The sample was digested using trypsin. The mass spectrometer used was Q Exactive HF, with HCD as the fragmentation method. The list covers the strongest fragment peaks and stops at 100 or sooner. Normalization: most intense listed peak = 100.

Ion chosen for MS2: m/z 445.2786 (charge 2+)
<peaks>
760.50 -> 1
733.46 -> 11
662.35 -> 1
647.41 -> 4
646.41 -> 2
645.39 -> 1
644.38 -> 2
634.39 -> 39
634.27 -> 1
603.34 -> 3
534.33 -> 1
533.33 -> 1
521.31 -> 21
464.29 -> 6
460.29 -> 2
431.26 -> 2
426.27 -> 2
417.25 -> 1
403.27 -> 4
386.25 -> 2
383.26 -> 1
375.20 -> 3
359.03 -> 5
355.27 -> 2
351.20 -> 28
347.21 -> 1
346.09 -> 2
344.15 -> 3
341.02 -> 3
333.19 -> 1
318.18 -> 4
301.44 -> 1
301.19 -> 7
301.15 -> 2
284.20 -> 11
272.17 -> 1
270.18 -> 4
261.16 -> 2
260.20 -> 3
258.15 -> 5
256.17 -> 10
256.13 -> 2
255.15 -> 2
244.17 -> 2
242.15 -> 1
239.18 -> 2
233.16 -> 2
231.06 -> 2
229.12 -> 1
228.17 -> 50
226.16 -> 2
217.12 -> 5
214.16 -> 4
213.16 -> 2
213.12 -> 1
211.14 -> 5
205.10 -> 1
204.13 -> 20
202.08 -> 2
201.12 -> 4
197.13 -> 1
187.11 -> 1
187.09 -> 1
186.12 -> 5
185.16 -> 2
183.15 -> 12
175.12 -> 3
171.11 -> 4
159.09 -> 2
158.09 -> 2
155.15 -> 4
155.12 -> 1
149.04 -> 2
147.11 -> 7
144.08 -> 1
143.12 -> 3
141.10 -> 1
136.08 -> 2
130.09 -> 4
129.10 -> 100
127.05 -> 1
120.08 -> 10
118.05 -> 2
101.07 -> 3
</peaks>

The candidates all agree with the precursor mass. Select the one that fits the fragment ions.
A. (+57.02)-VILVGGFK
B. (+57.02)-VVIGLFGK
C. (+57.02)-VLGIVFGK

The answer is B. Matched b and y ions: 5 for A, 10 for B and 5 for C.

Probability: 90%
Peak identities: 129.10 -> a1 | 228.17 -> a2 | 634.39 -> y6 | 351.20 -> y3 | 521.31 -> y5 | 204.13 -> y2 | 284.20 -> int IGL | 733.46 -> y7 | 256.17 -> b2 | 120.08 -> imm. F | 147.11 -> y1 | 464.29 -> y4 | 186.12 -> y2-H2O | 270.18 -> int VIG | 318.18 -> int GLF | 171.11 -> int IG | 130.09 -> y1-NH3 | 143.12 -> int IG-CO | 375.20 -> int GLFG | 185.16 -> int VI-CO | 261.16 -> y5 2+ | 213.16 -> int VI | 426.27 -> b4 | 431.26 -> int IGLF | 187.11 -> y2-NH3 | 333.19 -> y3-H2O | 383.26 -> int VIGL | 205.10 -> int FG